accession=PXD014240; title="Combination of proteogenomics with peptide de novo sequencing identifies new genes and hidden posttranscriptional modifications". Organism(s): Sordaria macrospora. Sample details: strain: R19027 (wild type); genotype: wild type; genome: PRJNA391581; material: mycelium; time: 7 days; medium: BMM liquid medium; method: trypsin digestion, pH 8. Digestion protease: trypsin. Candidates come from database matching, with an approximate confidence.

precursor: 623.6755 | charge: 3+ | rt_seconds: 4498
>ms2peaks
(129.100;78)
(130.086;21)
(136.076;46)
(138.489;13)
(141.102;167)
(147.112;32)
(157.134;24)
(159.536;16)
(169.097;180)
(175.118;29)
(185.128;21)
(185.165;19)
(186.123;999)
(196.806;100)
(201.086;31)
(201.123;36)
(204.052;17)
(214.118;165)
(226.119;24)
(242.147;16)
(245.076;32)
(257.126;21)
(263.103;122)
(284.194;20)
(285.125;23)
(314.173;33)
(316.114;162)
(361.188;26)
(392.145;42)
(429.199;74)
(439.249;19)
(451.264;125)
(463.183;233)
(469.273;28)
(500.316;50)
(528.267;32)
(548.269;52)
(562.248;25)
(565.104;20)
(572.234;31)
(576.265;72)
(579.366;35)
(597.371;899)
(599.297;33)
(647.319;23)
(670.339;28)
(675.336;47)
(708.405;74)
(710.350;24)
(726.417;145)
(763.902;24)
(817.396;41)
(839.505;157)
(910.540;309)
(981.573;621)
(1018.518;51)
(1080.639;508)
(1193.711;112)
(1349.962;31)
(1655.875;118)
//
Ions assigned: 130.086 -> y1-NH3; 147.112 -> y1; 157.134 -> internal-AI-CO; 185.128 -> internal-AI; 186.123 -> a2; 201.086 -> internal-EA; 214.118 -> b2; 226.119 -> internal-PQ; 242.147 -> y4-NH3++; 245.076 -> internal-DE; 263.103 -> internal-FD; 284.194 -> internal-AIV; 314.173 -> internal-EAI; 316.114 -> internal-DEA; 361.188 -> b3; 392.145 -> internal-FDE; 429.199 -> internal-DEAI; 451.264 -> internal-PPQK; 463.183 -> internal-FDEA; 500.316 -> y4; 597.371 -> y5; 708.405 -> y6-H2O; 726.417 -> y6; 839.505 -> y7; 910.540 -> y8; 981.573 -> y9; 1080.639 -> y10; 1193.711 -> y11; 1655.875 -> y15
Call: NVFDEAIVAALEPPQKK, probability 99%
Modifications: none
Elemental formula: C85H137N21O26
Calculated mass: 1868.0044 Da
Backbone bonds with an ion: 11 of 16
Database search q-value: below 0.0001